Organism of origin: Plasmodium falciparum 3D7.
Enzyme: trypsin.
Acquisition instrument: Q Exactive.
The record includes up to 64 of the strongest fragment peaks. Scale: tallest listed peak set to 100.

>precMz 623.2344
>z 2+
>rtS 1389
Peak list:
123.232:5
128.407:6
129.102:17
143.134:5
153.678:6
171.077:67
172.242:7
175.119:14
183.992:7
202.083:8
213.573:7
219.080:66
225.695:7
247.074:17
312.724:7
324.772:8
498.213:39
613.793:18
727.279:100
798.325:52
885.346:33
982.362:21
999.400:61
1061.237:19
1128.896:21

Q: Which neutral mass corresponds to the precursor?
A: It comes to 1244.454 Da, via (m/z − 1.00728) × 2.

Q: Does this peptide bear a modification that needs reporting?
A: Yes. Mods: carbamidomethylation on C8.

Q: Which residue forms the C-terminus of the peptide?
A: It is arginine (R).

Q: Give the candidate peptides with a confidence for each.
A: DMNSANDC(+57.02)YR
Posterior probability: 99%
Runners-up: none in contention

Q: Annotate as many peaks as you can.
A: 175.119 is y_1; 202.083 is int(NS); 219.080 is a_2; 247.074 is b_2; 498.213 is y_3; 727.279 is y_5; 798.325 is y_6; 885.346 is y_7; 982.362 is y_8-NH3; 999.400 is y_8

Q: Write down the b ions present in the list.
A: b2.

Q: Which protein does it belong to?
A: Coatomer subunit gamma (PF3D7_1145100, Q8IHR6), residues 124 to 133.

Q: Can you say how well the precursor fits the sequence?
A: Calculated m/z: 623.2348; error: -0.6 ppm.